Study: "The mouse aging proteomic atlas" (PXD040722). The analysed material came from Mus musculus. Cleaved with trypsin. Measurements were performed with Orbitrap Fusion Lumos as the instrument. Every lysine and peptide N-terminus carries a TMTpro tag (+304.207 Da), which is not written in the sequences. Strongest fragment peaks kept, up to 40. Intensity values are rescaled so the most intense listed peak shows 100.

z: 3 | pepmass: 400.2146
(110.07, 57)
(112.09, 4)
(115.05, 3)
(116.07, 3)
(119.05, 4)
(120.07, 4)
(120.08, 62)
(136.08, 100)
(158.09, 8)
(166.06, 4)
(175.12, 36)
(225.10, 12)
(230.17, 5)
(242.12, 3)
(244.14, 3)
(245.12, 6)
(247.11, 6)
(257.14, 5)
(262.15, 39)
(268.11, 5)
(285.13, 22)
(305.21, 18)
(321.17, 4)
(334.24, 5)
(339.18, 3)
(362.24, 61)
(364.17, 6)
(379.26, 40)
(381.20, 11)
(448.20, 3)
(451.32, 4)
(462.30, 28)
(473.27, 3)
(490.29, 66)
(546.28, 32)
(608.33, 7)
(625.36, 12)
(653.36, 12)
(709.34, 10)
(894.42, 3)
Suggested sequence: GQYFHSR - firm, 98%
PTMs: only the fixed ones; Monoisotopic mass: 1197.6215 Da; Mass error: +0.4 ppm; Matched intensity: 85%; Bond coverage: 5 of 6; Protein match: Dimethylaniline monooxygenase [N-oxide-forming] 2 (Fmo2, Q8K2I3); Position in protein: 168-174; Species: Mus musculus; Precursor neutral mass: 1197.622 Da; Residues the ladder does not order: F4-H5
Fragment ions:
ion	m/z
y(1)	175.12
y(2)	262.15
y(4)	546.28
y(5)	709.34
b(1)	362.24
b(2)	490.29
b(3)	653.36
y(1)-NH3	158.09
y(2)-H2O	244.14
y(2)-NH3	245.12
y(3)-H2O	381.20
b(2)-NH3	473.27
a(1)	334.24
a(2)	462.30
a(3)	625.36
HS internal	225.10
FH-CO internal	257.14
FH internal	285.13
YFH internal	448.20
immonium H	110.07
immonium R-NH3	112.09
immonium F	120.08
immonium Y	136.08
whole tag	305.21